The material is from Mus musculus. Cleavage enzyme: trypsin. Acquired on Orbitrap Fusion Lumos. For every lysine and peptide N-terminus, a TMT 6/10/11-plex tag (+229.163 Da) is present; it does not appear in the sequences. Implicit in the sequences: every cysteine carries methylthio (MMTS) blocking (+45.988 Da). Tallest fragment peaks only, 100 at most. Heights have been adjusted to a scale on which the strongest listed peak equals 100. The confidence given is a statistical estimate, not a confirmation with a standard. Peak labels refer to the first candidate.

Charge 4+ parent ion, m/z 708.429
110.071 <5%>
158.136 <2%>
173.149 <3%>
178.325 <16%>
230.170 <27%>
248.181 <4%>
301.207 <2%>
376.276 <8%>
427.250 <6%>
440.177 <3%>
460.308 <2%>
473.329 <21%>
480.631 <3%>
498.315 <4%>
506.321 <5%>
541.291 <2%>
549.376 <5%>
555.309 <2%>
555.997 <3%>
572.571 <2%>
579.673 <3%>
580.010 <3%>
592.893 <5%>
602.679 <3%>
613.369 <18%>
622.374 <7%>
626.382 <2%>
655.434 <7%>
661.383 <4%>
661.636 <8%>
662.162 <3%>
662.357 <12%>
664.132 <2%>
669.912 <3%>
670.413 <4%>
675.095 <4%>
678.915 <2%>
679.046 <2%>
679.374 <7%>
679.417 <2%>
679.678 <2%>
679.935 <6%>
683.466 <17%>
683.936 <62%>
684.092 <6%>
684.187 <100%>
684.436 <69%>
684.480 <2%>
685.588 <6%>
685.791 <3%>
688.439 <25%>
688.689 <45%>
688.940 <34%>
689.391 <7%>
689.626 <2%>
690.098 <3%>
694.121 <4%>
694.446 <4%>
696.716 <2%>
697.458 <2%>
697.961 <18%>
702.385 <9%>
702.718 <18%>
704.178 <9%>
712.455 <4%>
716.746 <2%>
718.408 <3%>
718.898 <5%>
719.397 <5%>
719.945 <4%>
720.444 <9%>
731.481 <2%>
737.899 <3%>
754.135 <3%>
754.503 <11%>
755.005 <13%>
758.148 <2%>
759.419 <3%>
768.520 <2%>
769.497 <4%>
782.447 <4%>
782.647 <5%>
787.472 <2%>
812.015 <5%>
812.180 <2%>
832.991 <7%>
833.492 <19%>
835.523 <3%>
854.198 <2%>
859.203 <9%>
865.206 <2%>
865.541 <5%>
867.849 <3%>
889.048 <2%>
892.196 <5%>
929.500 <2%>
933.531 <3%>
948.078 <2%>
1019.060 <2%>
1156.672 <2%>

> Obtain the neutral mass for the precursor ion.
By the relation M = (m/z − 1.00728) × 4, M is 2829.687 Da.

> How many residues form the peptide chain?
It has 18 residues.

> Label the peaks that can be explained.
230.170 = whole tag | 301.207 = b1 | 376.276 = y1 | 427.250 = b3-H3PO4 | 473.329 = y2 | 506.321 = b6-H3PO4^2+ | 541.291 = b4-H3PO4 | 549.376 = y6^2+ | 555.309 = b6^2+ | 592.893 = y7^2+ | 613.369 = b8-H3PO4^2+ | 662.357 = b8^2+ | 669.912 = b9-H3PO4^2+ | 670.413 = b9-H3PO4^2+ 13C | 683.466 = y4 | 683.936 = prec-H3PO4^4+ | 684.187 = prec-H3PO4^4+ 13C | 684.436 = prec-H3PO4^4+ 13C2 | 697.961 = y9^2+ | 704.178 = prec-NH3^4+ | 712.455 = internal PISGK | 716.746 = b14^3+ | 718.898 = b9^2+ | 719.397 = b9^2+ 13C | 731.481 = y14^3+ | 754.503 = y10^2+ | 755.005 = y10^2+ 13C | 769.497 = y15^3+ | 812.015 = y11^2+

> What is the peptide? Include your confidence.
AGS[Phospho]NLKVDIPISGKPLPK, probability 0.99

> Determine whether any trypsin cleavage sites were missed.
Missed cleavages: 1; C-terminal to K6.

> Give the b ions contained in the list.
b1, b6, b8, b9 and b14.